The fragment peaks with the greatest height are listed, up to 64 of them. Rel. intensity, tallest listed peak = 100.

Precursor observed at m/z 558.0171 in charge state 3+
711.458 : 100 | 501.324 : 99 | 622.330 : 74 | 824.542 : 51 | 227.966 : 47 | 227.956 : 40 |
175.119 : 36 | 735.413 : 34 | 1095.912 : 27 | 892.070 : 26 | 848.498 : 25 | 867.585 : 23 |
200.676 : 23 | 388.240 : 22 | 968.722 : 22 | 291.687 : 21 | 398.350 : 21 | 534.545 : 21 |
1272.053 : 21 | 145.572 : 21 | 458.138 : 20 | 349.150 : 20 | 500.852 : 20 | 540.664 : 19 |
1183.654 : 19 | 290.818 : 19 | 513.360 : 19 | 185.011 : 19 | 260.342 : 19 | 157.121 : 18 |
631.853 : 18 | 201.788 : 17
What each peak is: 175.12 y1 +R; 622.33 y5; 735.41 y6 +L; 848.50 y7 +L; 388.24 b2 +[+229.1629]-SA; 501.32 b3 +L; 711.46 b5 +PL; 824.54 b6 +L; 349.15 GYQ internal
Assignment: [+229.1629]-SALPLLLLGYQVR, probability 0.99
Mods: a TMT 6/10/11-plex tag on the N-terminus; Calculated monoisotopic mass: 1671.0286 Da; Explained intensity: 47%; Cleavages seen: 7 of 12; Taxon: Drosophila melanogaster; Observed mass: 1671.029 Da

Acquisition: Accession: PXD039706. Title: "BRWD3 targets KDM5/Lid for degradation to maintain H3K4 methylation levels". The sample material stems from Drosophila melanogaster. Recorded for this sample: material: embryos; time: 18-24 h after egg laying; extract: anti-HA immunoprecipitation; mixed conditions: BRWD3-HA IP and Oregon-R control IP, 3 replicates each. The proteins had been digested by trypsin. Mass spectrometer Orbitrap Fusion, fragmentation HCD.